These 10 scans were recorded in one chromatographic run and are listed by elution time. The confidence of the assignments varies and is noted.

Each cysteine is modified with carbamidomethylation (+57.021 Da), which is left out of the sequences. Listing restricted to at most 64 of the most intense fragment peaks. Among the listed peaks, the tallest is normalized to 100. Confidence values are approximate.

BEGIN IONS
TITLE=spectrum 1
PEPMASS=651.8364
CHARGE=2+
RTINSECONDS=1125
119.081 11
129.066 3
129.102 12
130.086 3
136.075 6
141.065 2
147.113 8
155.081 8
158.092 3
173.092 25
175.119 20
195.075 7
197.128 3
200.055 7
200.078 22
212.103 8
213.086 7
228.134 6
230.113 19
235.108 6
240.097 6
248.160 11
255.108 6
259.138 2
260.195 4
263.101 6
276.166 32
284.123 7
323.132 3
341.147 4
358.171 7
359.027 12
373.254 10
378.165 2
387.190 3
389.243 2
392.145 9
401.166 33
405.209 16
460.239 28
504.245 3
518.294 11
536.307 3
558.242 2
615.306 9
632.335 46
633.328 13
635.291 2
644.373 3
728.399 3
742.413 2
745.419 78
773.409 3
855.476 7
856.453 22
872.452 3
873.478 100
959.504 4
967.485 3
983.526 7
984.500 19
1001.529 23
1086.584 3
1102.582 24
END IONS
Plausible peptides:
* AETQQLNLETR 99%
Identified fragments: y1-NH3 (158.092); a2 (173.092); y1 (175.119); TQ-H2O internal (212.103); LN internal (228.134); TQ internal (230.113); y2-NH3 (259.138); y2 (276.166); b3-H2O (284.123); TQQ internal (358.171); y3 (405.209); y4 (518.294); y5-NH3 (615.306); y5 (632.335); y6-NH3 (728.399); y6 (745.419); y7-NH3 (856.453); y7 (873.478); y8-H2O (983.526); y8-NH3 (984.500); y8 (1001.529); y9 (1102.582)

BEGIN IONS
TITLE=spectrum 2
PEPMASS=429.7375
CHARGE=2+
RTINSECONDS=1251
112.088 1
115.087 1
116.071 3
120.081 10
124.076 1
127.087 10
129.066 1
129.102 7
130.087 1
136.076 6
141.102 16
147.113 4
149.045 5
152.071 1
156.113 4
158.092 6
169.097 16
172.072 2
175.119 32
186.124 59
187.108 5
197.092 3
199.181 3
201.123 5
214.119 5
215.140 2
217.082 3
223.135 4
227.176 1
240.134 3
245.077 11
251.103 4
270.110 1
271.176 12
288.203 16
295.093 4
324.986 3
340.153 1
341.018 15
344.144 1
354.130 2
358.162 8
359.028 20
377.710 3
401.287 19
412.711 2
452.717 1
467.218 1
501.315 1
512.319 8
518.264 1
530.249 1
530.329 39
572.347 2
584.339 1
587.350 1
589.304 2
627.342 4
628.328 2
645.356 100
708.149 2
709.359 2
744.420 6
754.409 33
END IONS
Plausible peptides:
* NVDEILR 99%
Identified fragments: imm. R-NH3 (112.088); y1-NH3 (158.092); y1 (175.119); a2 (186.124); b2-NH3 (197.092); IL-CO internal (199.181); b2 (214.119); DE-CO internal (217.082); IL internal (227.176); DE internal (245.077); y2-NH3 (271.176); y2 (288.203); VDE internal (344.144); DEI internal (358.162); y3 (401.287); y4-H2O (512.319); y4 (530.329); y5-H2O (627.342); y5-NH3 (628.328); y5 (645.356); y6 (744.420)

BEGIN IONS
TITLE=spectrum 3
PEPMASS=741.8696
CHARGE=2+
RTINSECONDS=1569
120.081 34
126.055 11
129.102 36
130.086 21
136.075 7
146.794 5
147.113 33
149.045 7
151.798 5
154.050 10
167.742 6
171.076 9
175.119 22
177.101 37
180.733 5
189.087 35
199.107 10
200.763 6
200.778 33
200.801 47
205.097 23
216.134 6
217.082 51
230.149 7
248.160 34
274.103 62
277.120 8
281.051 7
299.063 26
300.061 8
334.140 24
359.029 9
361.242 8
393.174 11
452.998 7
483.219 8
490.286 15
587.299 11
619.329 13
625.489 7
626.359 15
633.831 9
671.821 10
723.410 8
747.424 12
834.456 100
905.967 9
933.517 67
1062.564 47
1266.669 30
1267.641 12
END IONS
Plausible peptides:
* SEGFEVSKEELTK 99%
Identified fragments: imm. F (120.081); y1-H2O (129.102); y1-NH3 (130.086); y1 (147.113); GF-CO internal (177.101); a2 (189.087); GF internal (205.097); SK internal (216.134); b2 (217.082); y2-H2O (230.149); y2 (248.160); b3 (274.103); FE internal (277.120); EGF internal (334.140); y3 (361.242); y4 (490.286); y5 (619.329); y11++ (633.831); y6 (747.424); y7 (834.456); y8 (933.517); y9 (1062.564)

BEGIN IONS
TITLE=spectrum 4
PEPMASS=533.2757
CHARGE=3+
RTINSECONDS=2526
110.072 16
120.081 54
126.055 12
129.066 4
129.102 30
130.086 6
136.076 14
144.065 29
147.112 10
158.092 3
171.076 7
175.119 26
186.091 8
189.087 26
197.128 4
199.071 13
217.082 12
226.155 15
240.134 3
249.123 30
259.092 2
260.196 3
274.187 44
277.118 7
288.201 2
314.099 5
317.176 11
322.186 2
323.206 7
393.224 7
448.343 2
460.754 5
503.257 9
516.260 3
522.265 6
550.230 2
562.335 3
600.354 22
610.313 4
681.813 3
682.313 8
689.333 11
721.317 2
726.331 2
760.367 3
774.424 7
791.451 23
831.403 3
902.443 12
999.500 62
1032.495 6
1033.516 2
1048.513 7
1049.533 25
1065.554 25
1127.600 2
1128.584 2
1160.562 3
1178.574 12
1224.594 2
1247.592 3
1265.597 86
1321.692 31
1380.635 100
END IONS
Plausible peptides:
* FEPPKPAAAWNDVR 99%
Identified fragments: imm. F (120.081); y1-NH3 (158.092); y1 (175.119); PAA internal (240.134); a2 (249.123); y2 (274.187); b2 (277.118); PPK internal (323.206); y4 (503.257); PPKPAA internal (562.335); y5 (689.333); y6 (760.367); y7 (831.403); y8 (902.443); y9 (999.500); y10 (1127.600); y12 (1321.692)
Another precursor seems to contribute: DTDSEEEIREAFR (3+), giving b2 (217.082); y2 (322.186); y3 (393.224); y4 (522.265); y6 (791.451); y8 (1049.533); y9 (1178.574); y11 (1380.635)

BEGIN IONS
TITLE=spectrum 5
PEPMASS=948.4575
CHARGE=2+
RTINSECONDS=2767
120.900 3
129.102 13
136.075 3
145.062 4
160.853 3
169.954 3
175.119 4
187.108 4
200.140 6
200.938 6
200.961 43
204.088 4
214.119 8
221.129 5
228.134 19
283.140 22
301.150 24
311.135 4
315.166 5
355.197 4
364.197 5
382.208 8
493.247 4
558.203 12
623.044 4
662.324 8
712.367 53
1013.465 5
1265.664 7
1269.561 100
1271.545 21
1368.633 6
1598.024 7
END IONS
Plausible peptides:
* VNSVQVPTDDEPYASFK 90%
Identified fragments: y1-H2O (129.102); imm. Y (136.075); SV internal (187.108); VQ-CO internal (200.140); b2 (214.119); VQ internal (228.134); b3-H2O (283.140); b3 (301.150); SVQ internal (315.166); b4-H2O (382.208); PTDDE internal (558.203); y6 (712.367); y11 (1269.561); y12 (1368.633)

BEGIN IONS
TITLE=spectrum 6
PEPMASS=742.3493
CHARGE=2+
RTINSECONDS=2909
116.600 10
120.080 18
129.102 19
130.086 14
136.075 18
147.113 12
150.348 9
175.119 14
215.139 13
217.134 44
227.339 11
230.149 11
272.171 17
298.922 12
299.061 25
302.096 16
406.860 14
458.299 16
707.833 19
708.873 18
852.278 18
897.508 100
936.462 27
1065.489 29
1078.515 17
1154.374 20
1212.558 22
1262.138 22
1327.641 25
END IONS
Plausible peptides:
* SSPFECGFNPITK 90%
Identified fragments: imm. F (120.080); y1-H2O (129.102); y1-NH3 (130.086); y1 (147.113); y2-H2O (230.149); y4 (458.299); y8 (936.462); y10 (1212.558)

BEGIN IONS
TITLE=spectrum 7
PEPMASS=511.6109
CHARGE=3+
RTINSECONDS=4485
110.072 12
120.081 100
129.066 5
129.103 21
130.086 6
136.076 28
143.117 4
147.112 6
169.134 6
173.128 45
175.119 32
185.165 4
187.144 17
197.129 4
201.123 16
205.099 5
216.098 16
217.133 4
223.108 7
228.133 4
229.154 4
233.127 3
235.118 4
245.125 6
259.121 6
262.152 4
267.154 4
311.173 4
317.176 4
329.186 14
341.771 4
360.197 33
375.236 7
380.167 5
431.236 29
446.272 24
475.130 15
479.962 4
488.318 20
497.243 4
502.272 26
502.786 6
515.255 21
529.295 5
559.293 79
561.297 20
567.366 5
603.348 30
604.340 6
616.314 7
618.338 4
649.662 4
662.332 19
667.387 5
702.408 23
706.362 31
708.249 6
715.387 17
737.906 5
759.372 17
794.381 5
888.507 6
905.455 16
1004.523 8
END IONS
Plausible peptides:
* SISQIVGAAFGAAGQR 99%
Identified fragments: imm. F (120.081); GA internal (129.066); a2 (173.128); y1 (175.119); b2 (201.123); FG internal (205.099); SQ internal (216.098); VGA internal (228.133); y3 (360.197); y4 (431.236); y5 (502.272); b5 (529.295); y6 (559.293); y7 (706.362); y10 (905.455); y11 (1004.523)
Another precursor seems to contribute: VPVHNVSVVDLTVR (3+), giving b2 (197.129); y3 (375.236); y4 (488.318); y5 (603.348); y6 (702.408); y8 (888.507)

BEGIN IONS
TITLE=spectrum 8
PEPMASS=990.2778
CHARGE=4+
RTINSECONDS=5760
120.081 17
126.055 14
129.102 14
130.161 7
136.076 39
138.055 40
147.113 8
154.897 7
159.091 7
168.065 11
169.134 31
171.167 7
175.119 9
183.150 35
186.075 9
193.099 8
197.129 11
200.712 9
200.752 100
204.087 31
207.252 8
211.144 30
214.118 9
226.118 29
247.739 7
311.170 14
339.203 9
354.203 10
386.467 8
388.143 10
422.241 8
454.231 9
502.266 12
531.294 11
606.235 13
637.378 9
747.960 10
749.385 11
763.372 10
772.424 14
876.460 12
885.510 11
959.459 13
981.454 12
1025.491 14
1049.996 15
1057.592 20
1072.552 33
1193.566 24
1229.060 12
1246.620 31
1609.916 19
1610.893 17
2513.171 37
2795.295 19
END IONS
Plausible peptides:
* KTASSQLSQSDIPVNAGYPIYQPQLTLTALQIQQQK 60%
* something unlisted 40%
Identified fragments: y1-H2O (129.102); imm. Y (136.076); y1 (147.113); y6 (772.424); y7 (885.510); y9 (1057.592); b12 (1246.620); y14 (1609.916)

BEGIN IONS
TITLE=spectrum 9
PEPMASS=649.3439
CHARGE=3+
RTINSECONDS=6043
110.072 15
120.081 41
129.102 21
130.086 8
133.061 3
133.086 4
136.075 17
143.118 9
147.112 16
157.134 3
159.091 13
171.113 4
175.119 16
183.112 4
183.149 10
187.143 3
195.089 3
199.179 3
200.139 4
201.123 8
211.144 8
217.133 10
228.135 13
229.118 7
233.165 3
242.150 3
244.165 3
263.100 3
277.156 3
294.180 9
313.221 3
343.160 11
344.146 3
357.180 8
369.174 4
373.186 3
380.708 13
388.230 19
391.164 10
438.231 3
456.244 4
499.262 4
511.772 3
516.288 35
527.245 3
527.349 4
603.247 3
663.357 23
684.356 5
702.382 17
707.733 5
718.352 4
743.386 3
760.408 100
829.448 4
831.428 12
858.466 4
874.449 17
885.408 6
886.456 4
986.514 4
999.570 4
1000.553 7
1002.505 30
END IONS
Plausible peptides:
* IGGIDIDFLGANPFQGGVR 99%
Identified fragments: imm. F (120.081); a2 (143.118); b2 (171.113); y1 (175.119); a3 (200.139); ID-CO internal (201.123); b3 (228.135); ID internal (229.118); LGA internal (242.150); DF internal (263.100); GGID internal (343.160); DID internal (344.146); PFQ internal (373.186); y7++ (380.708); y4 (388.230); b5-H2O (438.231); b5 (456.244); y5-NH3 (499.262); y5 (516.288); y6 (663.357); b7 (684.356); y7-NH3 (743.386); y7 (760.408); b8 (831.428); y8 (874.449); y10 (1002.505)

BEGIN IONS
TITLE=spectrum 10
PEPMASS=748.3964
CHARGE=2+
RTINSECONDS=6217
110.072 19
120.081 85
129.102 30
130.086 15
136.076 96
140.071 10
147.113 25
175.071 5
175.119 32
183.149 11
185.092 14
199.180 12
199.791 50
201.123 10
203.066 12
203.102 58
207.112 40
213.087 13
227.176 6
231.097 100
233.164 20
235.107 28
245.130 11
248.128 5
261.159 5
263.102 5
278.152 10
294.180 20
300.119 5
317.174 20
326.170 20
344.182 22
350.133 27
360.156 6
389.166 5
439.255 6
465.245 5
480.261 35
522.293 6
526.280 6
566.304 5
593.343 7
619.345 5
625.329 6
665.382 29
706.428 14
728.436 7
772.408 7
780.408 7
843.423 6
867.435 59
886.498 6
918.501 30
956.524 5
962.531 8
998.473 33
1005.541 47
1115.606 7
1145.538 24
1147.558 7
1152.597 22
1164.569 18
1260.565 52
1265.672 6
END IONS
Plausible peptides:
* TELFSPDLLWFK 99%
Identified fragments: imm. F (120.081); y1-H2O (129.102); y1-NH3 (130.086); y1 (147.113); a2 (203.102); b2-H2O (213.087); b2 (231.097); y2 (294.180); SPD internal (300.119); b3-H2O (326.170); b3 (344.182); PDLL internal (439.255); y3 (480.261); y4 (593.343); PDLLW internal (625.329); y5 (706.428); y7 (918.501); y8 (1005.541); y9 (1152.597); y10 (1265.672)

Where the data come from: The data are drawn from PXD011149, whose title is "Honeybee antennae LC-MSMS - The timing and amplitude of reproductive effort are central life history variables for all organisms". Sample origin: Apis mellifera. Nurse bee antennae homogenized in liquid nitrogen, urea/thiourea/CHAPS lysis, trypsin digestion, high pH reversed-phase fractionation into 7 fractions; nano-LC-MS/MS on Q Exactive HF with EASY-nLC 1200; label-free quantification in PEAKS. Cleavage enzyme: trypsin.